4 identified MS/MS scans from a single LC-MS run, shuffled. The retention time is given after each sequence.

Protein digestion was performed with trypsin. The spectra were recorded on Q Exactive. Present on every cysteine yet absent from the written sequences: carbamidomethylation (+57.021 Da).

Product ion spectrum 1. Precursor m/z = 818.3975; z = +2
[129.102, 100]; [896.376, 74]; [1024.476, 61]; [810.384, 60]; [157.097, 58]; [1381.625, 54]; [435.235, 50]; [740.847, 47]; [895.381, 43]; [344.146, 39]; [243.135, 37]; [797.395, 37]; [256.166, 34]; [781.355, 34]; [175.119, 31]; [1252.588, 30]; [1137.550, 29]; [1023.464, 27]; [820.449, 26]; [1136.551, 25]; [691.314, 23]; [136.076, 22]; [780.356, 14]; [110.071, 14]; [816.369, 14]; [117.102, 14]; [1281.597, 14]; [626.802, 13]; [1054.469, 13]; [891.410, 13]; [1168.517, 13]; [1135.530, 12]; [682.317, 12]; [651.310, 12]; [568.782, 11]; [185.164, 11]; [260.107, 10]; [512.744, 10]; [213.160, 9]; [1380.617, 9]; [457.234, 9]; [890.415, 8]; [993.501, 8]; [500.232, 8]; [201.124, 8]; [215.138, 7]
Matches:
* [Carbamyl]-IVEDLKDESEPYR (confidence 0.85)
Interpreted peaks:
[129.102, 100] a1; [896.376, 74] unassigned; [1024.476, 61] unassigned; [810.384, 60] unassigned; [157.097, 58] b1; [1381.625, 54] unassigned; [435.235, 50] y3; [740.847, 47] unassigned; [895.381, 43] y7; [344.146, 39] int(VED); [243.135, 37] unassigned; [797.395, 37] unassigned; [256.166, 34] b2; [781.355, 34] unassigned; [175.119, 31] y1; [1252.588, 30] unassigned; [1137.550, 29] y9 iso1; [1023.464, 27] y8; [820.449, 26] unassigned; [1136.551, 25] y9; [691.314, 23] unassigned; [136.076, 22] imm Y; [780.356, 14] y6; [110.071, 14] unassigned; [816.369, 14] unassigned; [117.102, 14] unassigned; [1281.597, 14] b11-17; [626.802, 13] unassigned; [1054.469, 13] unassigned; [891.410, 13] unassigned; [1168.517, 13] unassigned; [1135.530, 12] unassigned; [682.317, 12] unassigned; [651.310, 12] y5; [568.782, 11] y9^2+; [185.164, 11] unassigned; [260.107, 10] unassigned; [512.744, 10] unassigned; [213.160, 9] unassigned; [1380.617, 9] y11; [457.234, 9] unassigned; [890.415, 8] unassigned; [993.501, 8] unassigned; [500.232, 8] b4; [201.124, 8] unassigned; [215.138, 7] unassigned
Elution time: 131.5 minutes

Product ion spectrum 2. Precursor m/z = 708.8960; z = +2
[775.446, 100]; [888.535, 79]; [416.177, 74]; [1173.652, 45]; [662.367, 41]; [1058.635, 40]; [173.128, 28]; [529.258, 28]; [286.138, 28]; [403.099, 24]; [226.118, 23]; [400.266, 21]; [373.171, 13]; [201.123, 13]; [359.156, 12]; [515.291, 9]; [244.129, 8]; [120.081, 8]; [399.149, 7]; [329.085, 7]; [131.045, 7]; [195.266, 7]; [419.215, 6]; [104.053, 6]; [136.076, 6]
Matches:
* [Carbamyl]-SIDGLILFDRPK (confidence 0.85)
Interpreted peaks:
[775.446, 100] y6; [888.535, 79] y7; [416.177, 74] b4; [1173.652, 45] y10; [662.367, 41] y5; [1058.635, 40] y9; [173.128, 28] unassigned; [529.258, 28] b5; [286.138, 28] int(IDG); [403.099, 24] unassigned; [226.118, 23] b2-18; [400.266, 21] y3; [373.171, 13] unassigned; [201.123, 13] unassigned; [359.156, 12] b3; [515.291, 9] y4; [244.129, 8] b2; [120.081, 8] imm F; [399.149, 7] unassigned; [329.085, 7] unassigned; [131.045, 7] b1; [195.266, 7] unassigned; [419.215, 6] unassigned; [104.053, 6] unassigned; [136.076, 6] unassigned
Elution time: 165.9 minutes

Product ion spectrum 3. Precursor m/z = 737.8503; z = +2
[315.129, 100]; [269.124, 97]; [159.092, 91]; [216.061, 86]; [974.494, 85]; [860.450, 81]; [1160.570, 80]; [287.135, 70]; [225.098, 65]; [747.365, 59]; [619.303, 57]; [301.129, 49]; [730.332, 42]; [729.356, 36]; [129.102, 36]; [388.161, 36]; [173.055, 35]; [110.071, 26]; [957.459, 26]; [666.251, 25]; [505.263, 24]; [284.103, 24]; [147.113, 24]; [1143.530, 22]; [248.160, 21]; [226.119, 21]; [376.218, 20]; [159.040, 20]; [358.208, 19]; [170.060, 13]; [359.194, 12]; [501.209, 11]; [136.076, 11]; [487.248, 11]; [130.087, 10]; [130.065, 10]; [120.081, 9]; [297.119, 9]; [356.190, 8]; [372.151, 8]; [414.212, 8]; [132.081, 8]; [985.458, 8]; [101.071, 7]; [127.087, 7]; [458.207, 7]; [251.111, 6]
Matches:
* [Carbamyl]-DGVWNLQNEQTK (confidence 0.90)
Interpreted peaks:
[315.129, 100] b3; [269.124, 97] unassigned; [159.092, 91] imm W; [216.061, 86] b2; [974.494, 85] y8; [860.450, 81] y7; [1160.570, 80] y9; [287.135, 70] a3; [225.098, 65] unassigned; [747.365, 59] y6; [619.303, 57] y5; [301.129, 49] int(WN); [730.332, 42] y6-17; [729.356, 36] y6-18; [129.102, 36] y1-18; [388.161, 36] unassigned; [173.055, 35] unassigned; [110.071, 26] unassigned; [957.459, 26] y8-17; [666.251, 25] unassigned; [505.263, 24] y4; [284.103, 24] unassigned; [147.113, 24] y1; [1143.530, 22] y9-17; [248.160, 21] y2; [226.119, 21] unassigned; [376.218, 20] y3; [159.040, 20] b1; [358.208, 19] y3-18; [170.060, 13] unassigned; [359.194, 12] y3-17; [501.209, 11] b4; [136.076, 11] unassigned; [487.248, 11] y4-18; [130.087, 10] y1-17; [130.065, 10] unassigned; [120.081, 9] unassigned; [297.119, 9] b3-18; [356.190, 8] int(NLQ); [372.151, 8] int(QNE); [414.212, 8] int(WNL); [132.081, 8] unassigned; [985.458, 8] unassigned; [101.071, 7] imm Q; [127.087, 7] unassigned; [458.207, 7] unassigned; [251.111, 6] unassigned
Elution time: 103.5 minutes

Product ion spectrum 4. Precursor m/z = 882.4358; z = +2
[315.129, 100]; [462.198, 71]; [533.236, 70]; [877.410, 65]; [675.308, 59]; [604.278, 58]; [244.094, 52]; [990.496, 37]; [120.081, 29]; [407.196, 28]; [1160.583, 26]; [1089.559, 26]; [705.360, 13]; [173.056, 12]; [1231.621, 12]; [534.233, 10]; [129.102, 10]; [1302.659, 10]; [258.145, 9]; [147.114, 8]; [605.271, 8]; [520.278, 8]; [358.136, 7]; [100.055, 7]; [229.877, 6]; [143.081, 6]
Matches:
* [Carbamyl]-EAAFAAAVLGDNALMEK (confidence 0.90)
Interpreted peaks:
[315.129, 100] b3; [462.198, 71] b4; [533.236, 70] b5; [877.410, 65] y8; [675.308, 59] b7; [604.278, 58] b6; [244.094, 52] b2; [990.496, 37] y9; [120.081, 29] imm F; [407.196, 28] y3; [1160.583, 26] y11; [1089.559, 26] y10; [705.360, 13] y6; [173.056, 12] b1; [1231.621, 12] y12; [534.233, 10] unassigned; [129.102, 10] y1-18; [1302.659, 10] y13; [258.145, 9] y2-18; [147.114, 8] y1; [605.271, 8] unassigned; [520.278, 8] y4; [358.136, 7] int(GDNA); [100.055, 7] unassigned; [229.877, 6] unassigned; [143.081, 6] int(AA)
Elution time: 202.1 minutes